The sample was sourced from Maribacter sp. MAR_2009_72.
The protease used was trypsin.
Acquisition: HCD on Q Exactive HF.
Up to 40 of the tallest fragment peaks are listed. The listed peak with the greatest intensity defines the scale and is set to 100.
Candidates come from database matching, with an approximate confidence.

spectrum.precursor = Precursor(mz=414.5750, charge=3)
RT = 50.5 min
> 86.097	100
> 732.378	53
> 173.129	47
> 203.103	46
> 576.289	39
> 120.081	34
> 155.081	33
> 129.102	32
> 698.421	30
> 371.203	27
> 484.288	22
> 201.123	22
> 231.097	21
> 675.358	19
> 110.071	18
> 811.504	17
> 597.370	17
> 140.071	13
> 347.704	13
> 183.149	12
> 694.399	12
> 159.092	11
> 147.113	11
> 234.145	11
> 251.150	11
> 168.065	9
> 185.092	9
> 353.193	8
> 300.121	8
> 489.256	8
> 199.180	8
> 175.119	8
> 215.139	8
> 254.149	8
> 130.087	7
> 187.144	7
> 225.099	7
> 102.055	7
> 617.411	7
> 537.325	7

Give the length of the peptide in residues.
11 residues long.

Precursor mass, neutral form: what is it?
1240.703 Da; that is (m/z − 1.00728) times 3.

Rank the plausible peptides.
1. TESLLTLIHSK: very strong

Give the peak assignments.
147.113 -> y1, 234.145 -> y2, 371.203 -> y3, 484.288 -> y4, 597.370 -> y5, 698.421 -> y6, 811.504 -> y7, 231.097 -> b2, 129.102 -> y1-H2O, 130.087 -> y1-NH3, 353.193 -> y3-H2O, 300.121 -> b3-H2O, 203.103 -> a2, 173.129 -> internal-SL-CO, 187.144 -> internal-LT-CO, 201.123 -> internal-SL, 215.139 -> internal-LT, 225.099 -> internal-HS, 251.150 -> internal-IH, 86.097 -> immonium L/I, 102.055 -> immonium E, 110.071 -> immonium H